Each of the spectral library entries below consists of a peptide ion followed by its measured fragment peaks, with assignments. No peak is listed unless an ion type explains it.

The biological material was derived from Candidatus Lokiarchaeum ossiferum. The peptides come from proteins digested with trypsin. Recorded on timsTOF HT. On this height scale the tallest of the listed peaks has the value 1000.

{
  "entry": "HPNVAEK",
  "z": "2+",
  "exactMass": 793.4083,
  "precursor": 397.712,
  "peaks": [[207.124, 42, "a2"], [235.117, 63, "b2"], [276.153, 103, "y2"], [311.169, 162, "internal PNV"], [329.181, 124, "y6++"], [331.152, 116, "b3-H2O"], [347.194, 48, "y3"], [349.159, 62, "b3"], [382.209, 124, "internal PNVA"], [388.701, 50, "precursor-H2O++"], [389.204, 115, "precursor-NH3++"], [446.256, 93, "y4"], [448.231, 309, "b4"], [501.252, 59, "b5-H2O"], [511.247, 122, "internal PNVAE"], [519.268, 77, "b5"], [542.294, 48, "y5-H2O"], [560.301, 188, "y5"], [620.316, 43, "a6"], [630.301, 65, "b6-H2O"], [639.359, 59, "y6-H2O"], [648.308, 102, "b6"], [657.359, 1000, "y6"]]
}
Confidence in the match: 0.99